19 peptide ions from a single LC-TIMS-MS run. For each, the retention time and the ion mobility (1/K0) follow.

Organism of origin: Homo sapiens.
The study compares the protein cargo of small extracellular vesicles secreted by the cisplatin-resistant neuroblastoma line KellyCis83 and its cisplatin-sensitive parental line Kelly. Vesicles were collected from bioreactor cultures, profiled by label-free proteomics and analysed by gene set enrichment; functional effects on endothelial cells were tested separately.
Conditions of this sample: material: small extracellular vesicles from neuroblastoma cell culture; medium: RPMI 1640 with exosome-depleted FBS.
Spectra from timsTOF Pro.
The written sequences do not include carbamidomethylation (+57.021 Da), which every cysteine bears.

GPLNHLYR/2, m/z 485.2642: 15.4 min, 1/K0 0.835
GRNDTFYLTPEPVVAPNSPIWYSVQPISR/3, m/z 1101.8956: 50.7 min, 1/K0 1.058
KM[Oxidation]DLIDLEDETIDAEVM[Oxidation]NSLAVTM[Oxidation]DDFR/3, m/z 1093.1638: 56.8 min, 1/K0 1.060
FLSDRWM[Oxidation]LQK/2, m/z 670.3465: 26.3 min, 1/K0 0.958
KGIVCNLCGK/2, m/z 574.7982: 13.3 min, 1/K0 0.897
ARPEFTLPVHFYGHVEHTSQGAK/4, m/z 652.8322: 26.2 min, 1/K0 0.900
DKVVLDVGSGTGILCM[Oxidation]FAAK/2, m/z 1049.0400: 43.7 min, 1/K0 1.218
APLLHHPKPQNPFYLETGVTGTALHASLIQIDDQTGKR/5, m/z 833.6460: 38.2 min, 1/K0 1.076
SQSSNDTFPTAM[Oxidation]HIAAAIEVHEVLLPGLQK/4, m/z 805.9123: 47.3 min, 1/K0 1.038
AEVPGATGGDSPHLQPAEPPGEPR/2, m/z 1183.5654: 23.0 min, 1/K0 1.211
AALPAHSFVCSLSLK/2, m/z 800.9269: 34.0 min, 1/K0 1.113
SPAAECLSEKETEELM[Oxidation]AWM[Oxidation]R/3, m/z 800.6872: 34.4 min, 1/K0 1.045
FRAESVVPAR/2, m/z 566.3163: 16.0 min, 1/K0 0.893
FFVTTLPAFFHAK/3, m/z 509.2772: 46.6 min, 1/K0 0.835
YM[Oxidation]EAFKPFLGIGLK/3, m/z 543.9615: 41.3 min, 1/K0 0.874
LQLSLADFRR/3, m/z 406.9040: 32.8 min, 1/K0 0.762
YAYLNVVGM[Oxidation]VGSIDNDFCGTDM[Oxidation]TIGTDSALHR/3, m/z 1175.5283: 46.7 min, 1/K0 1.083
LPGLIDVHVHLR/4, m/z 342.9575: 32.7 min, 1/K0 0.705
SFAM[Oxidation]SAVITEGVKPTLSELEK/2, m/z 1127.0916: 38.3 min, 1/K0 1.334